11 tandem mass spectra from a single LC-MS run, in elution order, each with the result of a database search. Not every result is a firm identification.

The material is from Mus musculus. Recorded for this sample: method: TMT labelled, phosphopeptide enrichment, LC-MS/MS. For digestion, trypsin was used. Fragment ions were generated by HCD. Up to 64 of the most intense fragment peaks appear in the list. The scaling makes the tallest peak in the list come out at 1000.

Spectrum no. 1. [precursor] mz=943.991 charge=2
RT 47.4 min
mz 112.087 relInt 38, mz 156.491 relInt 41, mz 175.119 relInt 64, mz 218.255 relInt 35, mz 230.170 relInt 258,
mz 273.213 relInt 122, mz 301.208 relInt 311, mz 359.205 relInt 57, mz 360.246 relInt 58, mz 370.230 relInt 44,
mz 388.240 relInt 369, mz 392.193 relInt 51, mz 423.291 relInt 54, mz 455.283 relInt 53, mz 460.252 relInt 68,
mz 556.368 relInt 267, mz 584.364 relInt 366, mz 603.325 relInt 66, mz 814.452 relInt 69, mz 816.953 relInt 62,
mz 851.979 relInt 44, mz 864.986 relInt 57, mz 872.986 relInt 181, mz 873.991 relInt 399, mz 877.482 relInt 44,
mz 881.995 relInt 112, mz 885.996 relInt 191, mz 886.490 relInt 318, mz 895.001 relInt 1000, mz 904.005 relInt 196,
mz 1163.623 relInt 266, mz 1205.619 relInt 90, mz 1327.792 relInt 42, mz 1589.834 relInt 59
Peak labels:
895.001  p-98^2
388.240  b2
584.364  b4
301.208  b1
556.368  a4
230.170  tag ion
273.213  a1
814.452  y7
460.252  y4
603.325  y12-98^2
175.119  y1
360.246  a2
359.205  y3
370.230  b2-18
112.087  imm. R-17
Match: [TMT6plex]-ASPVPGPGT[Phospho]PTRTPSR
Confidence: fairly confident
Molecular formula: C75[13C]4H133N23[15N]O27P
Backbone bonds with an ion: 7 of 15
Neutral mass: 1885.967 Da
Order not shown by the fragments: P3-V4, P5-T9, P10-R12, P14-S15

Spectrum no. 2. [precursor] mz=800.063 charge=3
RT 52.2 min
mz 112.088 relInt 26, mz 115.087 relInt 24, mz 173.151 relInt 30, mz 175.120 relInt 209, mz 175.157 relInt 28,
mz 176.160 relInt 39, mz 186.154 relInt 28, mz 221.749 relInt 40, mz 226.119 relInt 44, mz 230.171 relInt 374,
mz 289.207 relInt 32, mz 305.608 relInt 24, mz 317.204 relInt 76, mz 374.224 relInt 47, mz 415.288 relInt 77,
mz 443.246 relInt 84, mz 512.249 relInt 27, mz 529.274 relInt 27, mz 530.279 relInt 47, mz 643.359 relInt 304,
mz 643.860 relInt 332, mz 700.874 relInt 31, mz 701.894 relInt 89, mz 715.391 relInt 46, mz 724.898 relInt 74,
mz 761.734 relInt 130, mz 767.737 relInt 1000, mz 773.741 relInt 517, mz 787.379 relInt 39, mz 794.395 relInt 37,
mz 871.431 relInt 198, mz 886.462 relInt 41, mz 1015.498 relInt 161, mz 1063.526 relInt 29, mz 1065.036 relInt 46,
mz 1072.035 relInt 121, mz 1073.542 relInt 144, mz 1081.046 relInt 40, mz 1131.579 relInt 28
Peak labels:
230.171  tag ion
643.860  y10^2 M+1
643.359  y10^2
175.120  y1
871.431  y8
1015.498  b8-98
443.246  b3-98
317.204  b1
374.224  b2
530.279  b4-98
715.391  b10-98^2
886.462  b14-98^2
787.379  b6-98
794.395  p-17^3
289.207  a1
700.874  y11^2
512.249  y4-17
529.274  y4
112.088  imm. R-17
Match: [TMT6plex]-SGS[Phospho]SQELDGK[TMT6plex]PSASPQER
Confidence: leaning
Other contenders: [TMT6plex]-SGSS[Phospho]QELDGK[TMT6plex]PSASPQER (doubtful)
Neutral mass: 2397.167 Da

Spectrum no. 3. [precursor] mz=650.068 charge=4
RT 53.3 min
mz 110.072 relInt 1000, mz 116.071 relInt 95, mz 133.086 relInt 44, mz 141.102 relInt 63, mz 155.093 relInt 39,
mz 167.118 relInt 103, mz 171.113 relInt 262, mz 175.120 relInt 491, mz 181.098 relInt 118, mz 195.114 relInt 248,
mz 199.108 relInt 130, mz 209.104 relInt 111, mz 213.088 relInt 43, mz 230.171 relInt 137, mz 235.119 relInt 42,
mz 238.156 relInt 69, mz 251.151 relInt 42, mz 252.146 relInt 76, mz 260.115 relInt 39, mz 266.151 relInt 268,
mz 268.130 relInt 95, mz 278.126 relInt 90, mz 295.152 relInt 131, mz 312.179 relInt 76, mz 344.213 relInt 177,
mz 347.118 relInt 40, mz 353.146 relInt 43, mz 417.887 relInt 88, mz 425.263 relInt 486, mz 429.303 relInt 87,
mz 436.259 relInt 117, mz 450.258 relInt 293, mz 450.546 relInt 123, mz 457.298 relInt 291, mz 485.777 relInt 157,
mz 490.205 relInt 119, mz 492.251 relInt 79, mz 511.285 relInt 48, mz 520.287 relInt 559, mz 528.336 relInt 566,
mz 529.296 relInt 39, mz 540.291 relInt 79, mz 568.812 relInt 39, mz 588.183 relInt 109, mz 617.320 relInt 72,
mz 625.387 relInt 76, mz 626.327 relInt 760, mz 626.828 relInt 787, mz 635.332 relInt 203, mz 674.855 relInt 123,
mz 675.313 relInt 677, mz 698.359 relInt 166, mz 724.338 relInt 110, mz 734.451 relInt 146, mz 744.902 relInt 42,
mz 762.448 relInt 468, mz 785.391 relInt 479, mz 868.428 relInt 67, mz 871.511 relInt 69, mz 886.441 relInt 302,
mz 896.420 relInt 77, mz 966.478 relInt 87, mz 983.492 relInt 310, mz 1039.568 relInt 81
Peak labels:
110.072  imm. H
626.828  b10-98^2 M+1
626.327  b10-98^2
675.313  b10^2
528.336  b3
520.287  b8-98^2
175.120  y1
425.263  y3
785.391  y7
762.448  b5
983.492  y9
886.441  y8
450.258  b6^2
457.298  b2
266.151  PPA internal
171.113  PT-28 internal
195.114  PP internal
344.213  b1
698.359  y6
485.777  b7^2
734.451  a5
230.171  tag ion
295.152  y2-17
199.108  PT internal
674.855  b11-98^2
450.546  b10^3
181.098  PT-18 internal
209.104  HA internal
167.118  PP-28 internal
429.303  a2
1039.568  b8-98
492.251  y9^2
540.291  y4
625.387  b4
312.179  y2
868.428  y8-18
213.088  PD internal
235.119  PH internal
251.151  LH internal
568.812  b9-98^2
Match: [TMT6plex]-NLAPHHAS[Phospho]PDPPAPTSASDLHR
Confidence: confident
Molecular formula: C106[13C]4H171N33[15N]O37P
Backbone bonds with an ion: 16 of 21
Neutral mass: 2596.243 Da
Order not shown by the fragments: S8-D10, P11-A13, A17-S18

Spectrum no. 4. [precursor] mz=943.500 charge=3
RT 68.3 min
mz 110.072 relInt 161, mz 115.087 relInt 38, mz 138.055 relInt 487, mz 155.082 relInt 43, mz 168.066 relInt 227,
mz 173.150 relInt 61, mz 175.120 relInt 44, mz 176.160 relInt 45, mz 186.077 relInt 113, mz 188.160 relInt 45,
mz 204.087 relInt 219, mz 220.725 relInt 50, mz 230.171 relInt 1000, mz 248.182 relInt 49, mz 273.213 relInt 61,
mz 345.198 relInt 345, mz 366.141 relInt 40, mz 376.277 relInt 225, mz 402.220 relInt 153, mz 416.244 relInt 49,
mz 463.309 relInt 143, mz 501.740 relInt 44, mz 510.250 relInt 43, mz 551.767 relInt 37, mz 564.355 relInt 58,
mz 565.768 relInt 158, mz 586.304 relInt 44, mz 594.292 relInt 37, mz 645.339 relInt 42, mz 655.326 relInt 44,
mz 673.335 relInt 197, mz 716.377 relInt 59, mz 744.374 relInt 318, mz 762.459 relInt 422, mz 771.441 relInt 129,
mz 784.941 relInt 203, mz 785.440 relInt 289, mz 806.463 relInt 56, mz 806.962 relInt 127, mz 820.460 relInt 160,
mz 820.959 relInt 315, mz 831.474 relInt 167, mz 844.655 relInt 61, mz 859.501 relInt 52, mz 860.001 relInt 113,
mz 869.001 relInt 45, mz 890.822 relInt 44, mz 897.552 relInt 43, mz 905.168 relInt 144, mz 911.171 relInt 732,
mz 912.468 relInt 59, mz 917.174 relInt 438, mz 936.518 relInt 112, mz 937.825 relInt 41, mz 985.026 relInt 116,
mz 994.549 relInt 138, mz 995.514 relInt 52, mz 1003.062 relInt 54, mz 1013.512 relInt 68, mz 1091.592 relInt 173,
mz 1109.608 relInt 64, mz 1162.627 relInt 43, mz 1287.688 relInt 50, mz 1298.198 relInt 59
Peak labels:
230.171  tag ion
762.459  y5
345.198  b1
744.374  b6
820.959  b13^2 M+1
785.440  b12^2 M+1
376.277  y1
784.941  b12^2
673.335  b5
1091.592  y8-98
831.474  y6-98
820.460  b13^2
402.220  b2
463.309  y2
994.549  y7-98
985.026  b16-98^2
1013.512  b9
912.468  b8
716.377  a6
564.355  y3
859.501  y12-98^2
416.244  y6-98^2
586.304  b4
655.326  b5-18
1162.627  y9-98
645.339  a5
937.825  p-17^3
Match: [TMT6plex]-DGPSSAPATPTK[TMT6plex]APYS[Phospho]PTTSK[TMT6plex]
Confidence: confident
Molecular formula: C113[13C]12H202N26[15N]3O42P
Backbone bonds with an ion: 13 of 20
Neutral mass: 2827.478 Da
Order not shown by the fragments: P3-S4, P7-A8, P10-K12, P14-S16, P17-T18

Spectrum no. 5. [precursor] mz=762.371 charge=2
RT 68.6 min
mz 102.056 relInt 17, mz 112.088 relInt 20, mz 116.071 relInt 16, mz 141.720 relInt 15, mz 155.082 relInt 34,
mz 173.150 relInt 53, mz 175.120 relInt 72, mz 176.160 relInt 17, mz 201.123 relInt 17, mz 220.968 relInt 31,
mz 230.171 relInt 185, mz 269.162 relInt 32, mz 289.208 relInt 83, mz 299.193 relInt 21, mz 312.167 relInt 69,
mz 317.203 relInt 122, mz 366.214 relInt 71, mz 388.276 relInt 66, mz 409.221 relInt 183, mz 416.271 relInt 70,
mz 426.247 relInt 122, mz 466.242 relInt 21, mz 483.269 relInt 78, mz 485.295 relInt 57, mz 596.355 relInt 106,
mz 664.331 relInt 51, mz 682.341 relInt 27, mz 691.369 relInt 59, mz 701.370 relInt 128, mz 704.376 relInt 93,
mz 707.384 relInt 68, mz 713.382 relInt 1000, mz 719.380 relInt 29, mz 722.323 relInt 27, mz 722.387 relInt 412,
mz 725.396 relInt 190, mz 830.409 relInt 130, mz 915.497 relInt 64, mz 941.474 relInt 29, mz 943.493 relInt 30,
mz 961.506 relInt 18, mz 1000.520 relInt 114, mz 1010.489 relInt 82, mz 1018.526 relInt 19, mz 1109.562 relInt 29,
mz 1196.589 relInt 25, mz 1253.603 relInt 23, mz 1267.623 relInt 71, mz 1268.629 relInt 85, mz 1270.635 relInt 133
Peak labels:
713.382  p-98^2
725.396  y7
230.171  tag ion
409.221  y4-17
830.409  b6-98
701.370  b5-98
317.203  b1
426.247  y4
1000.520  b8-98
596.355  y6
289.208  a1
1010.489  y10-98
483.269  y5
175.120  y1
416.271  b2
312.167  y3-17
707.384  y7-18
388.276  a2
485.295  b3-98
155.082  GP internal
943.493  b7-98
1109.562  y11-98
941.474  y9
466.242  y5-17
112.088  imm. R-17
102.056  imm. E
Match: [TMT6plex]-SVS[Phospho]TDELGPPGR
Confidence: confident
Molecular formula: C58[13C]4H104N16[15N]O25P
Backbone bonds with an ion: 8 of 11
Neutral mass: 1522.727 Da
Order not shown by the fragments: T4-D5, P9-G11

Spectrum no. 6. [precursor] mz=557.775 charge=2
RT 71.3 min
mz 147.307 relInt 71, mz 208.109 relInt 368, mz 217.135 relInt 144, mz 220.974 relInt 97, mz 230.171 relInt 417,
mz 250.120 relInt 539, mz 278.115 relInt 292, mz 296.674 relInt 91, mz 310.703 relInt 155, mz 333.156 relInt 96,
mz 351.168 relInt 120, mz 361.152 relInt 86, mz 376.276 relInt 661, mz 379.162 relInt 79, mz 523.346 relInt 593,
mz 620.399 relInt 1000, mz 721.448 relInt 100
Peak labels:
620.399  y3
376.276  y1
523.346  y2
230.171  tag ion
721.448  y4
Match: [Acetyl]-SS[Phospho]PTPFK[TMT6plex]
Confidence: leaning
Other contenders: [Acetyl]-S[Phospho]SPTPFK[TMT6plex] (doubtful)
Neutral mass: 1113.535 Da

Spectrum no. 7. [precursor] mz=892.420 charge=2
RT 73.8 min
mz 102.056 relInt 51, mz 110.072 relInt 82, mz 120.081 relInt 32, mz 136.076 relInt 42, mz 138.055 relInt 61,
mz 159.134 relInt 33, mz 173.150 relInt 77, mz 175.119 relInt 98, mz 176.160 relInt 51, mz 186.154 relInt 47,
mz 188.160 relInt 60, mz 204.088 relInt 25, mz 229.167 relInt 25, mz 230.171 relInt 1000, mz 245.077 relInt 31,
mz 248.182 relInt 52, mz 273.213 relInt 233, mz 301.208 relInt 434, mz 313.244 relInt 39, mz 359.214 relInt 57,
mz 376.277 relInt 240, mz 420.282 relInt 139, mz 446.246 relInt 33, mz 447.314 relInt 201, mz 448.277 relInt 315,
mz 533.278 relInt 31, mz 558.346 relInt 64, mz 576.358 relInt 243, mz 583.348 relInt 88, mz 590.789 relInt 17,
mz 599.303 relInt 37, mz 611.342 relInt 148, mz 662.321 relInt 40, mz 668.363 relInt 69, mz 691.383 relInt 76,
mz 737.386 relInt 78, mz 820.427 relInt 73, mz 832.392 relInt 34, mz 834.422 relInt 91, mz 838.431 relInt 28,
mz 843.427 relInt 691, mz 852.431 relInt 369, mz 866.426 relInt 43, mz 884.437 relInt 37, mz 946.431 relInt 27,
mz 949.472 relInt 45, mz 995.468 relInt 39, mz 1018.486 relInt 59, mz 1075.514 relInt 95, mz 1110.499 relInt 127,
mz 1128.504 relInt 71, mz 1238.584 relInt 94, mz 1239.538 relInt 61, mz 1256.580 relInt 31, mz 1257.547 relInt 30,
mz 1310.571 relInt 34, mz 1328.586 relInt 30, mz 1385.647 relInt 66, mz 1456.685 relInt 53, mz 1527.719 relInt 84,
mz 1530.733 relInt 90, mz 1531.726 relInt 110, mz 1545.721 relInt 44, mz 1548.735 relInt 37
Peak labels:
230.171  tag ion
843.427  p-98^2
301.208  b1
448.277  b2
576.358  y3
376.277  y1
273.213  a1
447.314  y2
611.342  b3
420.282  a2
1110.499  b8-98
1075.514  y8-98
1238.584  y9-98
583.348  a3
737.386  b5-98
691.383  y4
820.427  y5
668.363  b4
1385.647  y10-98
558.346  y3-18
1239.538  b9-98
1018.486  y7-98
102.056  imm. E
949.472  y6
866.426  b6-98
136.076  imm. Y
995.468  b7-98
1310.571  b10-98
120.081  imm. F
245.077  ED internal
Match: [TMT6plex]-AFYGS[Phospho]EEDEAK[TMT6plex]
Confidence: confident
Molecular formula: C70[13C]8H117N14[15N]2O29P
Backbone bonds with an ion: 10 of 10
Neutral mass: 1782.825 Da
Order not shown by the fragments: none

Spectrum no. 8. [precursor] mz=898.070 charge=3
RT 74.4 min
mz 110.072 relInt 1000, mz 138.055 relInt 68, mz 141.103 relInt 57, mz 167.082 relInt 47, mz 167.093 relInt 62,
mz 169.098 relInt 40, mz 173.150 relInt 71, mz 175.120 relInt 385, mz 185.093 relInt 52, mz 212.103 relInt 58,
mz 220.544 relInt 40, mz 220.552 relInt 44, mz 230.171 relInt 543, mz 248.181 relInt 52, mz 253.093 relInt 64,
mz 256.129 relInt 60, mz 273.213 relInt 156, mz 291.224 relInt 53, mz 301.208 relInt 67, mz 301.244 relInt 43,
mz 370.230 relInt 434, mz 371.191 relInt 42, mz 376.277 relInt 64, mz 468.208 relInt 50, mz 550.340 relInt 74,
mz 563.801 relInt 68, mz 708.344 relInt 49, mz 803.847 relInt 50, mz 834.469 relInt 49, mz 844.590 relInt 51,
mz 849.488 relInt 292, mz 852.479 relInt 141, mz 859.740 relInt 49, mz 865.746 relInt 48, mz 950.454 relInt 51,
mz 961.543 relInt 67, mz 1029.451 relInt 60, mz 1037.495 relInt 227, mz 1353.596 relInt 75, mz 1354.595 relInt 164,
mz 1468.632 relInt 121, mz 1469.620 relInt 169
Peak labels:
110.072  imm. H
230.171  tag ion
370.230  b2-98
175.120  y1
1037.495  y9
273.213  a1
852.479  b8-98
1468.632  y14
1353.596  y13
563.801  b10-98^2
301.208  b1
253.093  HD internal
141.103  PA-28 internal
950.454  b8
468.208  b2
708.344  y6
169.098  PA internal
Match: [TMT6plex]-AS[Phospho]PALGSGHHDGSGDSLEMSSLDR
Confidence: fairly confident
Molecular formula: C103[13C]4H172N32[15N]O44PS
Backbone bonds with an ion: 8 of 23
Neutral mass: 2691.188 Da
Order not shown by the fragments: P3-G8, G12-D15, S16-E18, M19-D23

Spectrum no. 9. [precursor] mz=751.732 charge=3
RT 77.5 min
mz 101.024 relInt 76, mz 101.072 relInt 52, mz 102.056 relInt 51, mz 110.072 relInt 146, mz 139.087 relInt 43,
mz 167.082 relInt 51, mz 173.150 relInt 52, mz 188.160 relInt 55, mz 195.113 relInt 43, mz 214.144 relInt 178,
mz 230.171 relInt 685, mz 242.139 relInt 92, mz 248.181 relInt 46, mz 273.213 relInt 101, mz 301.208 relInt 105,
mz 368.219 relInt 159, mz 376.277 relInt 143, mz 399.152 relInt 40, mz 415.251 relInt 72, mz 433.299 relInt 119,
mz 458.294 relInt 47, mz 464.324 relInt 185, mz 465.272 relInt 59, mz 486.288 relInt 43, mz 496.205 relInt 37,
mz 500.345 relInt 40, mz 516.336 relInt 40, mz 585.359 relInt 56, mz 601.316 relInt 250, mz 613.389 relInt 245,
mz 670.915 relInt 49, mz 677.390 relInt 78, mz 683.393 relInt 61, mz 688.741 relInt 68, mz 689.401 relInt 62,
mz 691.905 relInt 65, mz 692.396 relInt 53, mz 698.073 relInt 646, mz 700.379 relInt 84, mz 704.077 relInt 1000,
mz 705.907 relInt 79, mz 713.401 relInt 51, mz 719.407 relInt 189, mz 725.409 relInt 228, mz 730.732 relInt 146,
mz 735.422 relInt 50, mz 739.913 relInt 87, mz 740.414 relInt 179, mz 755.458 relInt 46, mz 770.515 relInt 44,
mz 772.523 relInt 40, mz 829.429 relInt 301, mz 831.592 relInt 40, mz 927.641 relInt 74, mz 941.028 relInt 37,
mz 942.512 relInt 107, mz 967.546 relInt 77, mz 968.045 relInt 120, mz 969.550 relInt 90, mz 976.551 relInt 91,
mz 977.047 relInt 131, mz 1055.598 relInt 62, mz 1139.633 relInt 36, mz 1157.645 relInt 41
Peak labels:
230.171  tag ion
829.429  b6
601.316  b4
613.389  y4-64
376.277  y1
433.299  y2
942.512  b7
301.208  b1
273.213  a1
739.913  b12-98^2
700.379  b5
677.390  y4
415.251  b2
1055.598  b8
102.056  imm. E
458.294  a3
486.288  b3
516.336  y3-64
Match: [TMT6plex]-ANADVEIITPRS[Phospho]PM[Oxidation]GK[TMT6plex]
Confidence: fairly confident
Other contenders: [TMT6plex]-ANADVEIIT[Phospho]PRSPM[Oxidation]GK[TMT6plex] (doubtful)
Molecular formula: C88[13C]8H164N23[15N]2O32PS
Backbone bonds with an ion: 11 of 15
Neutral mass: 2252.174 Da
Order not shown by the fragments: T9-S12, P13-M14

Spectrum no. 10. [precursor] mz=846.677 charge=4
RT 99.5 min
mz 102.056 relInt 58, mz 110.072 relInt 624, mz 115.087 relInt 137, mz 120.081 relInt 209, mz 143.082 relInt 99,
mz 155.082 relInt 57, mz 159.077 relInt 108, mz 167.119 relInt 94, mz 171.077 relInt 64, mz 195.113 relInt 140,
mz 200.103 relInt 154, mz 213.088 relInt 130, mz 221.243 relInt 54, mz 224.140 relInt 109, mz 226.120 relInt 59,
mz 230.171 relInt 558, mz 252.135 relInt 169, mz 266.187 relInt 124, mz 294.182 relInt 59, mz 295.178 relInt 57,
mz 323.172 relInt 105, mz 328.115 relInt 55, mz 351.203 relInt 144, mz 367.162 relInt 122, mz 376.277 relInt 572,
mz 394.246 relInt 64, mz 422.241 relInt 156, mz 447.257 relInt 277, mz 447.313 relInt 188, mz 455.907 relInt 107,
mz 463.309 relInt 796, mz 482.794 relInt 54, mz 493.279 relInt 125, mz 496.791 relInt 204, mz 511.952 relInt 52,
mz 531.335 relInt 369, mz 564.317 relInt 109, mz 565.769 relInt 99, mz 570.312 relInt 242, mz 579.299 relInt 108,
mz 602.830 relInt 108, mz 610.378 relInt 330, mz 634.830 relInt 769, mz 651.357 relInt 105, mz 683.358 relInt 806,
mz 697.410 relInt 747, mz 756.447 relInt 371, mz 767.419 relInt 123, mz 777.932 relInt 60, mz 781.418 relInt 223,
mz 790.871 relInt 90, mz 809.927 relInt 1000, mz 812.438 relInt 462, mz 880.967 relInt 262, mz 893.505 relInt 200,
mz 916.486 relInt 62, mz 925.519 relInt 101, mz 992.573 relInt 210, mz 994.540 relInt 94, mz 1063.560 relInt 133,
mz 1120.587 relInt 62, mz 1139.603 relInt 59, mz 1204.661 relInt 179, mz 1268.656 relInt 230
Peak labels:
809.927  b13^2
683.358  b10^2
463.309  y2
634.830  b9^2
697.410  y4
110.072  imm. H
376.277  y1
230.171  tag ion
812.438  y5
756.447  b5
531.335  b3
610.378  y3
447.257  b6^2
880.967  b15^2
570.312  b8^2
1268.656  b9
781.418  b12^2
992.573  b7
120.081  imm. F
496.791  b7^2
893.505  b6
1204.661  b9-64
422.241  PPVGA internal
200.103  GAA internal
351.203  PPVG internal
195.113  PP internal
115.087  AA-28 internal
493.279  PPVGAA internal
159.077  GT internal
925.519  y6
143.082  AA internal
994.540  y7-98
167.119  PP-28 internal
916.486  b16^2
226.120  PQ internal
1139.603  b8
294.182  PPV internal
102.056  imm. E
Match: [TMT6plex]-TSLPQHVM[Oxidation]EPPVGAAAAGTSGSS[Phospho]LDSFSK[TMT6plex]
Confidence: tentative
Other contenders: [TMT6plex]-TSLPQHVM[Oxidation]EPPVGAAAAGTS[Phospho]GSSLDSFSK[TMT6plex] (doubtful); [TMT6plex]-TSLPQHVM[Oxidation]EPPVGAAAAGT[Phospho]SGSSLDSFSK[TMT6plex] (doubtful); [TMT6plex]-TSLPQHVM[Oxidation]EPPVGAAAAGTSGS[Phospho]SLDSFSK[TMT6plex] (doubtful)
Neutral mass: 3382.679 Da

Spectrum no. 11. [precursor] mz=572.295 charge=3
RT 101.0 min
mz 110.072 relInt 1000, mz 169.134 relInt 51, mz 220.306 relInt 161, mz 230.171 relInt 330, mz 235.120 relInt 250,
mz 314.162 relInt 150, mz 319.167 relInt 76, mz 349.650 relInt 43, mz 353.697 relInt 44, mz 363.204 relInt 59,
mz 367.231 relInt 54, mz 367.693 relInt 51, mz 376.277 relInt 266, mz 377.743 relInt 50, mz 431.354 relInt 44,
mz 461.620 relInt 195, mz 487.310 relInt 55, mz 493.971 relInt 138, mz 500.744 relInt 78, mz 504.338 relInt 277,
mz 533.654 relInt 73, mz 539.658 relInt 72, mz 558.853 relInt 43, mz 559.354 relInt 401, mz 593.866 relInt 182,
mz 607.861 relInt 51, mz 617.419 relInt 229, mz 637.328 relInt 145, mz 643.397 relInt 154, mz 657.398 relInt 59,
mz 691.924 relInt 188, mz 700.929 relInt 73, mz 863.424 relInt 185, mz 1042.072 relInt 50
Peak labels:
110.072  imm. H
230.171  tag ion
504.338  y2
376.277  y1
617.419  y3
863.424  b7-98
637.328  b5-98
500.744  b8-98^2
319.167  b5-98^2
487.310  y2-17
367.231  b1
367.693  b6-98^2
377.743  y4^2
Match: [TMT6plex]-HSGGS[Phospho]PEHLQK[TMT6plex]
Confidence: leaning
Other contenders: [TMT6plex]-HS[Phospho]GGSPEHLQK[TMT6plex] (doubtful)
Neutral mass: 1713.863 Da